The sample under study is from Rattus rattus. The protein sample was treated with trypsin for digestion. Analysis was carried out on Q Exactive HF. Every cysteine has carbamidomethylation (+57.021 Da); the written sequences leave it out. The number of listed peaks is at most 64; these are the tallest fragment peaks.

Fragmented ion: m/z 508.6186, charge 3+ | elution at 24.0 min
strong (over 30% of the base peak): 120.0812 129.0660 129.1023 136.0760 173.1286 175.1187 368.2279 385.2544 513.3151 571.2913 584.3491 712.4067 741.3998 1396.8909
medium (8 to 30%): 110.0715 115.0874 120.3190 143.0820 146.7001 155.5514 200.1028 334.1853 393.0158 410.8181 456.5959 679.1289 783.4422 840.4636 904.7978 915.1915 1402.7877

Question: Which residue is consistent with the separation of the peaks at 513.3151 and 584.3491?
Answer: The observed gap, 71.0340, agrees with the residue mass of alanine (A), 71.0371.

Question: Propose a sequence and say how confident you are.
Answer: QRTANLGAGAAQPLR
Conf.: 0.99

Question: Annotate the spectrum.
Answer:
mz,ion
115.0874,AA-CO internal
129.0660,GA internal
143.0820,AA internal
175.1187,y1
200.1028,AQ internal
368.2279,y3-NH3
385.2544,y3
513.3151,y4
571.2913,b5
584.3491,y5
712.4067,y7
741.3998,b7
783.4422,y8
840.4636,y9

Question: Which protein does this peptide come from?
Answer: Apolipoprotein E (Apoe, P02650, Rattus norvegicus), residues 200 to 214; it is shared, with other genes numbering 1.

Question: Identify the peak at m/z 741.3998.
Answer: m/z 741.3998, ion b7, the first 7 residues (QRTANLG), charge 1+.

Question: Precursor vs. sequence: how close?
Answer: Calc. m/z 508.6182, error +0.8 ppm.

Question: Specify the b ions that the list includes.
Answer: b5 and b7.